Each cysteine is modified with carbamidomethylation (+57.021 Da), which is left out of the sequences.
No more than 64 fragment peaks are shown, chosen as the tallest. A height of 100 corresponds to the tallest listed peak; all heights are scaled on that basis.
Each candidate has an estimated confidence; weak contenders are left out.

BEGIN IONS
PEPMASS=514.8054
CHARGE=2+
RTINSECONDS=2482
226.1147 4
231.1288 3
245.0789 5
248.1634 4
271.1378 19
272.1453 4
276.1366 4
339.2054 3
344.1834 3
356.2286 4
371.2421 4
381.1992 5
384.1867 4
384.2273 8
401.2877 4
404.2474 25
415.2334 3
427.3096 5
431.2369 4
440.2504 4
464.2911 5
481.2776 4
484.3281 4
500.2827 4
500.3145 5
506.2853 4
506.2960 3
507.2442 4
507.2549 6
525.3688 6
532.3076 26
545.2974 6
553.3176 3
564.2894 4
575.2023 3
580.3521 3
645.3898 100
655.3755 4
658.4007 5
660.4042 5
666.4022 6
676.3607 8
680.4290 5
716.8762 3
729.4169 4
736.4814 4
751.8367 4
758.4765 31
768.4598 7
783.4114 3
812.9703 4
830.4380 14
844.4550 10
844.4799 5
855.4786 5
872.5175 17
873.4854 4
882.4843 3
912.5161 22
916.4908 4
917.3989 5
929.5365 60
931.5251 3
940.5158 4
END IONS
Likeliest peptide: VGNILQLGSK (very strong, 99%)
PTMs: none; Theoretical neutral mass: 1027.6026 Da; Error: -6.2 ppm; Bonds covered: 6 of 9; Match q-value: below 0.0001; Protein: Dystrophin (DMD, P11532); Location: 396-405; Organism: Homo sapiens; Neutral mass: 1027.596 Da
Matched peaks: {"271.1378": "b(3)", "356.2286": "a(4)", "384.2273": "b(4)", "404.2474": "y(4)", "506.2960": "p-NH3^2+", "532.3076": "y(5)", "645.3898": "y(6)", "758.4765": "y(7)", "855.4786": "y(8)-NH3", "872.5175": "y(8)", "912.5161": "y(9)-NH3", "929.5365": "y(9)"}

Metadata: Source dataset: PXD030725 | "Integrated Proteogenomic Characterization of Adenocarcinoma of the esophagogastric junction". This one is from Homo sapiens. Sample details: material: esophagogastric junction tissue. The proteins had been digested by trypsin. Acquisition was done on autoflex.